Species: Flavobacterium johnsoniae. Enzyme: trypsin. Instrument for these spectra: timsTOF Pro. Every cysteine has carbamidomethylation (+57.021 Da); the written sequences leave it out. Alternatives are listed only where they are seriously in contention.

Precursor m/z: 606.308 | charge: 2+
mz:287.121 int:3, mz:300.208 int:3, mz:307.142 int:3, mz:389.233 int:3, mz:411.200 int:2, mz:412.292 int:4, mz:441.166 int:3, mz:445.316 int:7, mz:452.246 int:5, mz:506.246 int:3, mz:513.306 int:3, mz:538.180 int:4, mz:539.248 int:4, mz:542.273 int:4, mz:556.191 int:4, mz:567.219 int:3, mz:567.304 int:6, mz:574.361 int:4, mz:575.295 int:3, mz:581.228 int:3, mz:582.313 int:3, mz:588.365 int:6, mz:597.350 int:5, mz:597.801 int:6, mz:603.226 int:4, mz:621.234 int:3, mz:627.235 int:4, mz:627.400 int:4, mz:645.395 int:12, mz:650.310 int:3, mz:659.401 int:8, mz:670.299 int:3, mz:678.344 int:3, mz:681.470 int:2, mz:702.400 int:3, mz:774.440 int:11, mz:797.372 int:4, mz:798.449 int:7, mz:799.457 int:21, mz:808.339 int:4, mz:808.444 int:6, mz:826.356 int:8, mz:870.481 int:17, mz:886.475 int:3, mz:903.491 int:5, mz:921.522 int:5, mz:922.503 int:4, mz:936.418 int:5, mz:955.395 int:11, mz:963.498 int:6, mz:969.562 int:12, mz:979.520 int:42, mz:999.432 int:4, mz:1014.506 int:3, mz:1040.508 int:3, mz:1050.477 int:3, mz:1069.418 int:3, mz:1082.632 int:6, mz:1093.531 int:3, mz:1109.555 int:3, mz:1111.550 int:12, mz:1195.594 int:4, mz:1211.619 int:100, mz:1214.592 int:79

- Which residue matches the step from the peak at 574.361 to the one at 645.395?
  The residue matching the gap of 71.034 is alanine (A), residue mass 71.037.

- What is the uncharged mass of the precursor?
  1210.601 Da, i.e. (m/z − 1.00728) × 2.

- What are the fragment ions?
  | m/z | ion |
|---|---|
| 445.316 | y4 |
| 567.219 | b5 |
| 574.361 | y5 |
| 597.801 | precursor-NH3²⁺ |
| 621.234 | b6-NH3 |
| 645.395 | y6 |
| 808.444 | y7 |
| 922.503 | y8 |
| 979.520 | y9 |
| 1093.531 | y10-NH3 |
| 1211.619 | precursor |

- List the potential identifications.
  * TMGNYAELGKK [99%]

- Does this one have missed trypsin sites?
  1 found, after K10.

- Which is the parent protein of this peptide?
  Pimeloyl-ACP methyl ester carboxylesterase (SAMN05444388_10436, A0A1M5M5C2), residues 282 to 292; number of other genes with the same peptide: 1.